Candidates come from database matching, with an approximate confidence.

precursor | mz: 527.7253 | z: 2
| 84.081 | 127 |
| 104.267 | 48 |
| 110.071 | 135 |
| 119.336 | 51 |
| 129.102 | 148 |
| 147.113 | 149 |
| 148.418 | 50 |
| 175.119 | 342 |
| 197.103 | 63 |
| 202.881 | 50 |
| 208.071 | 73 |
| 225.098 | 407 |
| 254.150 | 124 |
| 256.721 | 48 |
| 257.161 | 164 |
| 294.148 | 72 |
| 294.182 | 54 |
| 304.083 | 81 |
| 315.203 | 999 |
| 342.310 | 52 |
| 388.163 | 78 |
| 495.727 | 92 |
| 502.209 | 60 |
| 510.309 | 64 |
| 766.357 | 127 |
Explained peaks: 147.113 y1 +K | 294.148 y2 +M[Oxidation] | 225.098 b2 +SH | 388.163 b3 +Y | 502.209 b4 +N | 129.102 y1-H2O | 766.357 y6-CH4SO | 197.103 a2 | 495.727 p-CH4SO^2+ | 84.081 imm(K-NH3) | 110.071 imm(H)
Proposed peptide: SHYNMQM[Oxidation]K 90% or SHYNM[Oxidation]QMK 5%
Localization is not certain.
Mods: oxidation on M7
Chemical formula: C43H67N13O14S2
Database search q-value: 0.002
Stretches of unproven order: S1-H2, M5-Q6

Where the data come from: The analysed material came from Maribacter sp. MAR_2009_72. Recorded for this sample: strain: MAR_2009_72 (DSM 29384); material: cells; medium: HaHa_100V with 0.3 g/L casamino acids; treatment: galactose; dose: 2 g/L; time: harvest at OD600 0.25. Enzyme used for proteolysis: trypsin. Data were collected with HCD fragmentation on Q Exactive HF.